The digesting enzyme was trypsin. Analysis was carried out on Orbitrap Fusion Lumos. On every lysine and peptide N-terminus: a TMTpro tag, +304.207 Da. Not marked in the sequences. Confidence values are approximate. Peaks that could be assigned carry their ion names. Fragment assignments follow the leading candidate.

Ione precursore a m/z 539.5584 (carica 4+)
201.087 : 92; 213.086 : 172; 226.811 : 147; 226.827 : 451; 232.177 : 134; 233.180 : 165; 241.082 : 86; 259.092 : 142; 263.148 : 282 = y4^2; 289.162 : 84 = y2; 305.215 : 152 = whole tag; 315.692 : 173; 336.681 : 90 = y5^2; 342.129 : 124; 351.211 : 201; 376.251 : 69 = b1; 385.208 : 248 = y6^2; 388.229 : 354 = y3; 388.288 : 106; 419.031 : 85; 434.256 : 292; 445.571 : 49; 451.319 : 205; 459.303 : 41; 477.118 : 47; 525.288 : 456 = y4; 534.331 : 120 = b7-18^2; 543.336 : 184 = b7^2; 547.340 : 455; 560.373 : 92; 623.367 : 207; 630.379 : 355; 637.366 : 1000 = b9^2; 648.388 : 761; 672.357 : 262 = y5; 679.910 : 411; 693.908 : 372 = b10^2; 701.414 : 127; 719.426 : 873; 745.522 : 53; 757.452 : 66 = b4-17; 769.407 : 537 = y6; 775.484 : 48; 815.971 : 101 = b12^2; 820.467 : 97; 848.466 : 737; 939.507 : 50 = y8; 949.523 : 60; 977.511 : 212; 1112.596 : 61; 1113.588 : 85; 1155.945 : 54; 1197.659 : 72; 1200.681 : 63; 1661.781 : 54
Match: AELRPLTMGLPFHVNR
Probability: 0.99
Alternative assignments: n/a
Formula: C91[13C]7H160N26[15N]2O24S
Monoisotopic mass: 2154.2057 Da
Precursor error: -0.5 ppm
Explained intensity: 37%
Cleavages seen: 9 of 15
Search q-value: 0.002
From protein: Uncharacterized protein (Bd3433, Q6MHV2)
Location: 21-36
Precursor neutral mass: 2154.204 Da
Order not shown by the fragments: E2-T7, N15-R16